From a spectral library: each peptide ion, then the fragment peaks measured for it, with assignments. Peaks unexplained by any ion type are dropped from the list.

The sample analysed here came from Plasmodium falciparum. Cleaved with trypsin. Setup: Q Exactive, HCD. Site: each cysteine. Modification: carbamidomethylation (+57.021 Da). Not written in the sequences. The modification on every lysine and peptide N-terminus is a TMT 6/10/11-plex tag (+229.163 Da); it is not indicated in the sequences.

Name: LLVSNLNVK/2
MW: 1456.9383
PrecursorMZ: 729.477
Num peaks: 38
185.16 2 internal LV-28
202.08 4 internal SN
213.16 2 internal LV
228.13 4 internal NL
230.17 100 cleaved tag
301.15 1 internal VSN
315.17 2 internal SNL
315.26 27 a1
343.25 53 b1
376.28 31 y1
414.23 2 internal LVSN
428.34 8 a2
429.21 2 internal SNLN
456.34 47 b2
475.34 14 y2
527.41 5 a3
555.41 19 b3
572.36 2 y3-17
589.39 14 y3
614.44 1 a4
624.43 2 b4-18
642.44 9 b4
702.47 6 y4
720.96 2 p-17^2
738.47 4 b5-18
756.48 14 b5
799.49 1 y5-17
816.51 5 y5
841.57 3 a6
869.57 7 b6
886.52 2 y6-17
903.55 13 y6
955.61 1 a7
983.61 9 b7
985.59 2 y7-17
1002.61 7 y7
1082.68 2 b8
1115.70 4 y8
Conf.: very strong, 99%

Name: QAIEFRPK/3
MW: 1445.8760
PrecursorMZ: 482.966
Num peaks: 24
112.09 12 imm. R-17
120.08 47 imm. F
157.13 5 internal AI-28
185.13 4 internal AI
230.17 100 cleaved tag
237.17 14 y2^2
304.18 8 internal FR
306.71 6 y3-17^2
330.23 15 a1
358.23 41 b1
376.28 37 y1
388.75 42 y4^2
401.27 11 a2
429.27 68 b2
473.33 93 y2
487.79 6 b6^2
514.36 7 a3
542.35 34 b3
545.34 7 y7^2
612.40 11 y3-17
643.40 9 a4
671.39 35 b4
888.51 4 y5-17
1089.66 4 y7
Conf.: very strong, 98%

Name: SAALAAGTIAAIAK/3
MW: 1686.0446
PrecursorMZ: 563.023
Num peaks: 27
115.09 3 internal AA-28
141.07 5 internal GT-18
143.08 5 internal AA
157.13 9 internal AL-28
159.08 4 internal GT
185.13 9 internal AL
212.10 18 internal AGT-18
230.11 4 internal AGT
230.17 48 cleaved tag
256.17 5 internal AAL
317.20 5 b1
376.28 73 y1
388.24 9 b2
431.28 3 a3
447.31 100 y2
459.28 35 b3
544.37 5 a4
560.40 34 y3
572.36 62 b4
631.43 27 y4
643.40 84 b5
702.47 25 y5
714.44 26 b6
771.46 34 b7
844.51 6 a8
854.49 46 b8-18
872.50 26 b8
Conf.: very strong, 99%

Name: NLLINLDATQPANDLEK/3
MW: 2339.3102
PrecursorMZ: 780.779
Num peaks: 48
141.10 15 internal PA-28
145.10 2 internal AT-28
155.08 3 internal AT-18
159.08 5 internal DA-28
169.10 14 internal PA
173.09 4 internal AT
187.07 3 internal DA
200.14 10 internal IN-28
201.12 3 internal LD-28
212.10 3 internal TQ-18
228.13 25 internal IN
229.12 8 internal LD
230.08 4 internal ND
230.11 7 internal TQ
230.17 42 cleaved tag
270.11 5 internal DAT-18
283.14 9 internal PAN
288.12 2 internal DAT
301.11 3 internal AND
343.16 10 internal NLD
344.21 23 b1
376.28 40 y1
398.17 15 internal PAND
429.30 12 a2
456.25 3 internal INLD
457.30 58 b2
487.31 6 y2-18
505.32 30 y2
508.28 3 y7^2
542.39 8 a3
563.31 3 y8-18^2
570.38 100 b3
618.40 27 y3
655.47 3 a4
683.47 50 b4
733.43 11 y4
769.51 3 a5
797.51 46 b5
830.45 2 y5-17
847.47 12 y5
910.59 7 b6
918.51 7 y6
998.54 2 y7-17
1008.59 3 b7-17
1015.56 31 y7
1025.62 18 b7
1096.66 4 b8
1179.70 2 b9-18
Conf.: very strong, 99%

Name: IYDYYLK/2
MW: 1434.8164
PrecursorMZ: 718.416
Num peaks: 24
136.08 13 imm. Y
230.17 100 cleaved tag
251.10 2 internal YD-28
279.10 6 internal YD
299.14 2 internal YY-28
315.26 24 a1
327.13 2 internal YY
343.25 22 b1
359.25 1 y1-17
376.28 27 y1
442.16 5 internal YDY
478.32 2 a2
489.36 16 y2
506.32 6 b2
621.34 44 b3
652.42 9 y3
756.41 4 a4
784.41 14 b4
815.49 12 y4
919.48 5 a5
930.51 3 y5
947.47 9 b5
1060.56 2 b6
1093.58 5 y6
Conf.: strong, 85%
Next best: IYDYYIK - very weak, 5%; LYDYYLK - very weak, 5%

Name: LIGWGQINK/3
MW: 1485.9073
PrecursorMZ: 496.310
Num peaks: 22
159.09 54 imm. W
186.09 16 internal GQ
216.11 5 internal GW-28
230.17 100 cleaved tag
244.11 8 internal GW
315.26 28 a1
343.25 67 b1
376.28 42 y1
428.34 9 a2
456.34 41 b2
472.31 3 y2-18
473.29 19 y2-17
490.32 93 y2
513.36 79 b3
603.40 25 y3
671.44 27 a4
699.44 19 b4
714.43 3 y4-17
756.46 20 b5
771.46 3 y5-17
856.52 8 a6
884.52 11 b6
Conf.: very strong, 99%